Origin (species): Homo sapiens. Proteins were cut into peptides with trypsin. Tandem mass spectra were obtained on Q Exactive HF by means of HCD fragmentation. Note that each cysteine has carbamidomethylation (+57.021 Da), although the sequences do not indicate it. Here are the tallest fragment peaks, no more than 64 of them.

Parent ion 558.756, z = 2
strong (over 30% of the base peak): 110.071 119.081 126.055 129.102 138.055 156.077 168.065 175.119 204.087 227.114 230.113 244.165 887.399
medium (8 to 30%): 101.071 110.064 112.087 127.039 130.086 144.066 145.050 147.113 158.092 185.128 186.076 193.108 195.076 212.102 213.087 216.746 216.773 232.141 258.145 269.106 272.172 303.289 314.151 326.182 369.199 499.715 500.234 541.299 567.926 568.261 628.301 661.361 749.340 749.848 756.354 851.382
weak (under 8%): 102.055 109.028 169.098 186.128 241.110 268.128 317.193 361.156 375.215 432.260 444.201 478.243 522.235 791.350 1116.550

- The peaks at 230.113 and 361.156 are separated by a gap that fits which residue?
  Observed difference: 131.043. Matching residue: methionine (M). Residue mass: 131.040.

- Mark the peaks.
  175.119 → y_1
232.141 → y_2
369.199 → y_3
500.234 → y_4
628.301 → y_5
756.354 → y_6
887.399 → y_7
444.201 → y_7^2+
230.113 → b_2
361.156 → b_3
158.092 → y_1-NH3
499.715 → y_8-NH3^2+
212.102 → b_2-H2O
213.087 → b_2-NH3
101.071 → immonium Q
110.071 → immonium H
112.087 → immonium R-NH3

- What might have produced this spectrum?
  {"TQMQQMHGR": 0.99}

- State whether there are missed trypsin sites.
  No missed sites.

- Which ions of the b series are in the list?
  b2 and b3.

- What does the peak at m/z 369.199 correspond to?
  The annotation at m/z 369.199 is y_3, which stands for the last 3 residues (HGR), charge 1+.

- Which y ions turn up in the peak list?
  y1, y2, y3, y4, y5, y6 and y7.